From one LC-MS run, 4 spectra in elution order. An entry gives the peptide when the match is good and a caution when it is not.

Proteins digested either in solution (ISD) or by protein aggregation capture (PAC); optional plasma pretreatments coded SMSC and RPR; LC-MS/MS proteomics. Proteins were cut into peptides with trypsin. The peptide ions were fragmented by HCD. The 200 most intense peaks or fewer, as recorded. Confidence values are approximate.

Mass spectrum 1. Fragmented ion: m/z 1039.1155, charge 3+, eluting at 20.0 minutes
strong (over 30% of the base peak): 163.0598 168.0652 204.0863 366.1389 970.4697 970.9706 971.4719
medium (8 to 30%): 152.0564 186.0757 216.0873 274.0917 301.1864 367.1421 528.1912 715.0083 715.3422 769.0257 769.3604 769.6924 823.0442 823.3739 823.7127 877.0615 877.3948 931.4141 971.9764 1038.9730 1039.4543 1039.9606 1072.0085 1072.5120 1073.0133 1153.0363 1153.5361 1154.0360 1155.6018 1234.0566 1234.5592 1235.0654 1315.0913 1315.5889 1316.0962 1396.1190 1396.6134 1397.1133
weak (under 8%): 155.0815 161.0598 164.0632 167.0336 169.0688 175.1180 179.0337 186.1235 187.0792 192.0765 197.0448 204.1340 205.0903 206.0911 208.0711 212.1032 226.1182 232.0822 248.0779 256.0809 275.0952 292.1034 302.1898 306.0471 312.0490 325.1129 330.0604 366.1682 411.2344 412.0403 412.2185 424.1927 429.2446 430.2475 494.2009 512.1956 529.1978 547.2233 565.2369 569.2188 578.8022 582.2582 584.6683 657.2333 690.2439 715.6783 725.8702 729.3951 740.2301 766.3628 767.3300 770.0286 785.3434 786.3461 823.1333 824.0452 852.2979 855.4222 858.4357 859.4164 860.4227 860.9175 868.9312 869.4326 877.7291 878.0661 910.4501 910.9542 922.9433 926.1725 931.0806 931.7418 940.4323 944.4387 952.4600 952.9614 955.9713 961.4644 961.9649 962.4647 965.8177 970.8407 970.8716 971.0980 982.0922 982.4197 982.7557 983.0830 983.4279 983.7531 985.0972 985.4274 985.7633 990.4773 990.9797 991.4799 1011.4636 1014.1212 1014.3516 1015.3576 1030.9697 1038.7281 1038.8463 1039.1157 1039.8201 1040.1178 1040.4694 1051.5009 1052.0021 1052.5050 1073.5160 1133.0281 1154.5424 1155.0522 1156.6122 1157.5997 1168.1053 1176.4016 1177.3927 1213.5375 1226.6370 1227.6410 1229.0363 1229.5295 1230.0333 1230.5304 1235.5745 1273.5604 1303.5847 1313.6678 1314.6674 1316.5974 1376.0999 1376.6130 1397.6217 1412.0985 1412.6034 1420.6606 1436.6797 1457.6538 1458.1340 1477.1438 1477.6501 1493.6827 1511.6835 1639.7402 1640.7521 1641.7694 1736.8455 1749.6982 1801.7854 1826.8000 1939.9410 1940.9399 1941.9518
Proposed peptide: TANHSAPSLENSVQPGK, glycosylated (about 1378 Da of glycan, composition uncertain) (90%)
Observed mass: 3114.325 Da
Assigned peaks: y2 204.1340, y3 301.1864, y4 429.2446, y7 729.3951, y8 858.4357, y11 1155.6018, y12 1226.6370, y13 1313.6678, y14++ 725.8702, b4 424.1927, b6 582.2582, b14 1436.6797, y2-H2O 186.1235, y4-H2O 411.2344, y4-NH3 412.2185, b5-NH3 494.2009, b6-NH3 565.2369, b10-H2O 990.4773, oxonium HexNAc-2H2O 168.0652, oxonium HexNAc-H2O 186.0757, oxonium HexNAc 204.0863, oxonium HexHexNAc 366.1389, oxonium Hex2HexNAc 528.1912, Y2+++ 715.0083, Y3+++ 769.0257, Y4+++ 823.0442, Y0++ 868.9312, Y5+++ 877.0615, Y1++ 970.4697, Y2++ 1072.0085, Y3++ 1153.0363, Y4++ 1234.0566, Y5++ 1315.0913, Y0 1736.8455, Y1 1939.9410, prec+++ 1039.1157, int. PG 155.0815, int. QP 226.1182, oxonium HexNAc-2H2O isotope 169.0688, oxonium HexNAc-H2O isotope 187.0792, oxonium HexNAc isotope 205.0903, oxonium HexNAc 2nd isotope 206.0911, y3 isotope 302.1898, oxonium HexHexNAc isotope 367.1421, y4 isotope 430.2475, oxonium Hex2HexNAc isotope 529.1978, Y2+++ isotope 715.3422, Y2+++ 2nd isotope 715.6783, Y3+++ isotope 769.3604, Y3+++ 2nd isotope 769.6924, Y3+++ 3rd isotope 770.0286, Y4+++ isotope 823.3739, Y4+++ 2nd isotope 823.7127, Y4+++ 3rd isotope 824.0452, Y0++ isotope 869.4326, Y5+++ isotope 877.3948, Y5+++ 2nd isotope 877.7291, Y5+++ 3rd isotope 878.0661, Y1++ isotope 970.9706, Y1++ 2nd isotope 971.4719, Y1++ 3rd isotope 971.9764, b10-H2O isotope 991.4799, Y2++ isotope 1072.5120, Y2++ 2nd isotope 1073.0133, Y2++ 3rd isotope 1073.5160, Y3++ isotope 1153.5361, Y3++ 2nd isotope 1154.0360, Y3++ 3rd isotope 1154.5424, y11 isotope 1156.6122, y12 isotope 1227.6410, Y4++ isotope 1234.5592, Y4++ 2nd isotope 1235.0654, Y4++ 3rd isotope 1235.5745, y13 isotope 1314.6674, Y5++ isotope 1315.5889, Y5++ 2nd isotope 1316.0962, Y5++ 3rd isotope 1316.5974, Y1 isotope 1940.9399, Y1 2nd isotope 1941.9518

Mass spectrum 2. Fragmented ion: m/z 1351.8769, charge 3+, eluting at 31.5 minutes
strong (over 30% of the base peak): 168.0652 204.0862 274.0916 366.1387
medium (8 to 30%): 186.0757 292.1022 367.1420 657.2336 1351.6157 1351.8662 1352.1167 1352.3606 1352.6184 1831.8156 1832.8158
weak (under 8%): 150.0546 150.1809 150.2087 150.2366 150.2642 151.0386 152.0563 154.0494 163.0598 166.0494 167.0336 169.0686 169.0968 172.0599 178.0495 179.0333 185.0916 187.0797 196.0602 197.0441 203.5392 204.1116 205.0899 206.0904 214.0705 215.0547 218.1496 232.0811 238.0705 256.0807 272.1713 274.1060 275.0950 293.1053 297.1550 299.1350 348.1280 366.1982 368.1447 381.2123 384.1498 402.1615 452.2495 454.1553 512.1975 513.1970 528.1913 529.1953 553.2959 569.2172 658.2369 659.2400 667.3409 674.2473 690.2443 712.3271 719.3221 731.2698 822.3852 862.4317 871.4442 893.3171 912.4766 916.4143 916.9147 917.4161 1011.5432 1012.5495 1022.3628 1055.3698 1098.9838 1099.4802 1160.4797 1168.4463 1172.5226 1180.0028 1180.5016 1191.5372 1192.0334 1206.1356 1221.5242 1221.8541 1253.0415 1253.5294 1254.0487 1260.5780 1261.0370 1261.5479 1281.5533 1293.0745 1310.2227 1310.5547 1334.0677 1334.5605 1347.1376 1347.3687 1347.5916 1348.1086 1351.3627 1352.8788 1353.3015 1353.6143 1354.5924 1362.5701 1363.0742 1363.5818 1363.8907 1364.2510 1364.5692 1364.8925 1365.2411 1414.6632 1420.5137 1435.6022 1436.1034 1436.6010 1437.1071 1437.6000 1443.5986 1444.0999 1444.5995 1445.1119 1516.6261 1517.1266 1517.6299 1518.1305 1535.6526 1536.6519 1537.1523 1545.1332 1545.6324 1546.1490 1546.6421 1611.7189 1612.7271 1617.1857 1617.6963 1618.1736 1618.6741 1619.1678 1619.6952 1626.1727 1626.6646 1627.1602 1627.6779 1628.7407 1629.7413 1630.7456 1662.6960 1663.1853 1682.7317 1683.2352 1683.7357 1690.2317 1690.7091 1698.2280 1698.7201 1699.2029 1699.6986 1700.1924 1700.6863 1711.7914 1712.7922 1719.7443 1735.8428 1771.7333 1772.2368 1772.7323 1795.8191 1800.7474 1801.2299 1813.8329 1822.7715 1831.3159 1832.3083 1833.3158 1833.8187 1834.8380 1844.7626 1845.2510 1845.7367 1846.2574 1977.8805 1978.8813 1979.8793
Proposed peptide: unidentified
Observed mass: 4052.609 Da

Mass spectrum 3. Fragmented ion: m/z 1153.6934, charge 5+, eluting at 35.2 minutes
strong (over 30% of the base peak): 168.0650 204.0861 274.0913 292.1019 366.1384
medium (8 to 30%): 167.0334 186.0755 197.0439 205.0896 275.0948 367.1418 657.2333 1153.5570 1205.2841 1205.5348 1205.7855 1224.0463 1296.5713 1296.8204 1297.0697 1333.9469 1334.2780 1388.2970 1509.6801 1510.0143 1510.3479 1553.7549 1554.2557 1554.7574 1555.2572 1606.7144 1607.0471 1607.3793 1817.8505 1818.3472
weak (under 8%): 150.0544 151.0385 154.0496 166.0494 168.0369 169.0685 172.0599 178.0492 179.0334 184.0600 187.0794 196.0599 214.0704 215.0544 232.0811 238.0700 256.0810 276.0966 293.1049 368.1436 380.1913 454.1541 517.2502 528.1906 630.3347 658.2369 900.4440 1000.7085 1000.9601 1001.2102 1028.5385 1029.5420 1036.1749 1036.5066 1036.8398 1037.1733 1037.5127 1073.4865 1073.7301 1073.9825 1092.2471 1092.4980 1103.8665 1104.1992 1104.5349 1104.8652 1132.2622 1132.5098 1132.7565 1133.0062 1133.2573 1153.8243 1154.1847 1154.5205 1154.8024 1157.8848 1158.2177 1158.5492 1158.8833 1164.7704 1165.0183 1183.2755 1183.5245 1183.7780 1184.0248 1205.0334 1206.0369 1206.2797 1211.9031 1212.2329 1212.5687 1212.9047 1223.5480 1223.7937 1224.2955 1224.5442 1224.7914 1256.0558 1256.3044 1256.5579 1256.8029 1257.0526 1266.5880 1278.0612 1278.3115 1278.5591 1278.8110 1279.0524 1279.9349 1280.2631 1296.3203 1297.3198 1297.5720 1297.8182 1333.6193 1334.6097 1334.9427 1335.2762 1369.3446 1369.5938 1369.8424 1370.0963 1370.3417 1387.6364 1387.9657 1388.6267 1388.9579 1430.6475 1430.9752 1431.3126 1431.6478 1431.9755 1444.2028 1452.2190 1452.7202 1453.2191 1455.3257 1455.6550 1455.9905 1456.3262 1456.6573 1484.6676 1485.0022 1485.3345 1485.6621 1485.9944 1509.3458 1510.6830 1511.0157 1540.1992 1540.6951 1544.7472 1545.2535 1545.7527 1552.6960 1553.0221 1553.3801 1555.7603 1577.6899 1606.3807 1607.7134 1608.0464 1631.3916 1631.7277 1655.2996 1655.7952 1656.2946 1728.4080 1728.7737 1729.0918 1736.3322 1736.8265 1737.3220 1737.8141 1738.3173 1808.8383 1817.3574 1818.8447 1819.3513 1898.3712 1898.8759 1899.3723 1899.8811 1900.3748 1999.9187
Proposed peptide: ELHHLQEQN[+2861.0001]VSNAFLDKGEFYIGSK (90%)
Elemental formula: C239H371N43O120; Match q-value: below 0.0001; Observed mass: 5763.431 Da
Assigned peaks: y8 900.4440, y9 1028.5385, b3 380.1913, b4 517.2502, b5 630.3347, oxonium HexNAc-2H2O 168.0650, oxonium HexNAc-H2O 186.0755, oxonium HexNAc 204.0861, oxonium NeuAc-H2O 274.0913, oxonium NeuAc 292.1019, oxonium HexHexNAc 366.1384, oxonium Hex2HexNAc 528.1906, oxonium HexHexNAcNeuAc 657.2333, Y1+++ 1036.1749, Y2+++ 1103.8665, Y3+++ 1157.8848, Y4+++ 1211.9031, Y0++ 1452.2190, Y1++ 1553.7549, Y2++ 1655.2996, Y3++ 1736.3322, Y4++ 1817.3574, Y5++ 1898.3712, oxonium HexNAc-2H2O isotope 169.0685, oxonium HexNAc-H2O isotope 187.0794, oxonium HexNAc isotope 205.0896, oxonium NeuAc-H2O isotope 275.0948, oxonium NeuAc-H2O 2nd isotope 276.0966, oxonium NeuAc isotope 293.1049, oxonium HexHexNAc isotope 367.1418, oxonium HexHexNAc 2nd isotope 368.1436, oxonium HexHexNAcNeuAc isotope 658.2369, y9 isotope 1029.5420, Y1+++ isotope 1036.5066, Y1+++ 2nd isotope 1036.8398, Y1+++ 3rd isotope 1037.1733, Y2+++ isotope 1104.1992, Y2+++ 2nd isotope 1104.5349, Y2+++ 3rd isotope 1104.8652, Y3+++ isotope 1158.2177, Y3+++ 2nd isotope 1158.5492, Y3+++ 3rd isotope 1158.8833, Y4+++ isotope 1212.2329, Y4+++ 2nd isotope 1212.5687, Y4+++ 3rd isotope 1212.9047, Y0++ isotope 1452.7202, Y0++ 2nd isotope 1453.2191, Y1++ isotope 1554.2557, Y1++ 2nd isotope 1554.7574, Y1++ 3rd isotope 1555.2572, Y2++ isotope 1655.7952, Y2++ 2nd isotope 1656.2946, Y3++ isotope 1736.8265, Y3++ 2nd isotope 1737.3220, Y3++ 3rd isotope 1737.8141, Y4++ isotope 1817.8505, Y4++ 2nd isotope 1818.3472, Y4++ 3rd isotope 1818.8447, Y5++ isotope 1898.8759, Y5++ 2nd isotope 1899.3723, Y5++ 3rd isotope 1899.8811

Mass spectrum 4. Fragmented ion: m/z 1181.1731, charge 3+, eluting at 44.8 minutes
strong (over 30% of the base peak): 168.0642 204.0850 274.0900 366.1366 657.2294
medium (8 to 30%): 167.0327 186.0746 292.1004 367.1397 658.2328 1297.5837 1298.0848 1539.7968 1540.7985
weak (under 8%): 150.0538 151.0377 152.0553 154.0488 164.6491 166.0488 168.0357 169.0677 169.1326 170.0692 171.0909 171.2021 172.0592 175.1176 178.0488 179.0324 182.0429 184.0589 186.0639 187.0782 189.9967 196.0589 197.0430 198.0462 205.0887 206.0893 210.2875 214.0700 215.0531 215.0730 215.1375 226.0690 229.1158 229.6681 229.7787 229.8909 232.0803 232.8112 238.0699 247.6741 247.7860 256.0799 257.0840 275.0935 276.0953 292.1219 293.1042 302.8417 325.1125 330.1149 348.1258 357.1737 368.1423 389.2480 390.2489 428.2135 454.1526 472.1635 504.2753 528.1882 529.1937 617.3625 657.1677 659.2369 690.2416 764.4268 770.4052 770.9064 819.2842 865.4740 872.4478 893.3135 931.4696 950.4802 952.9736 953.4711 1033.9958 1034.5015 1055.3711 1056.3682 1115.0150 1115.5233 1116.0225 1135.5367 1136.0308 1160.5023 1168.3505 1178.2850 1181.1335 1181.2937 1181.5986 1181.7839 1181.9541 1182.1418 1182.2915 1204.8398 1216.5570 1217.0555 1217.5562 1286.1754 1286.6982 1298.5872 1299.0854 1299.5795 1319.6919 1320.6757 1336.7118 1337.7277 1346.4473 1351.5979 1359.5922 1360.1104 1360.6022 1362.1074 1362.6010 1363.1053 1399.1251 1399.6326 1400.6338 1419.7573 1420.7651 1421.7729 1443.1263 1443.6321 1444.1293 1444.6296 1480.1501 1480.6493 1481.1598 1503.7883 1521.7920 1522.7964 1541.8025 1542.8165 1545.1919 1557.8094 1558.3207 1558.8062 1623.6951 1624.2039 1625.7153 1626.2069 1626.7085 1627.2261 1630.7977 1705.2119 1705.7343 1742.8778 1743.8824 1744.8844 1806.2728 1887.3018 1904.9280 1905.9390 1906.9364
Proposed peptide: LMN[+2204.7724]LTFLDLTR (90%)
Elemental formula: C144H237N21O78S; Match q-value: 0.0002; Observed mass: 3540.497 Da
Assigned peaks: y1 175.1176, y3 389.2480, y7 865.4740, oxonium HexNAc-2H2O 168.0642, oxonium HexNAc-H2O 186.0746, oxonium HexNAc 204.0850, oxonium NeuAc-H2O 274.0900, oxonium NeuAc 292.1004, oxonium HexHexNAc 366.1366, oxonium Hex2HexNAc 528.1882, oxonium HexHexNAcNeuAc 657.2294, Y1++ 770.4052, Y4++ 1033.9958, Y5++ 1115.0150, Y0 1336.7118, Y1 1539.7968, Y2 1742.8778, Y3 1904.9280, int. LT 215.1375, oxonium HexNAc-2H2O isotope 169.0677, oxonium HexNAc-2H2O 2nd isotope 170.0692, oxonium HexNAc-H2O isotope 187.0782, oxonium HexNAc isotope 205.0887, oxonium NeuAc-H2O isotope 275.0935, oxonium NeuAc-H2O 2nd isotope 276.0953, oxonium NeuAc isotope 293.1042, oxonium HexHexNAc isotope 367.1397, oxonium HexHexNAc 2nd isotope 368.1423, y3 isotope 390.2489, oxonium Hex2HexNAc isotope 529.1937, oxonium HexHexNAcNeuAc isotope 658.2328, oxonium HexHexNAcNeuAc 2nd isotope 659.2369, Y1++ isotope 770.9064, Y4++ isotope 1034.5015, Y5++ isotope 1115.5233, Y5++ 2nd isotope 1116.0225, Y1 isotope 1540.7985, Y1 2nd isotope 1541.8025, Y1 3rd isotope 1542.8165, Y2 isotope 1743.8824, Y2 2nd isotope 1744.8844, Y3 isotope 1905.9390, Y3 2nd isotope 1906.9364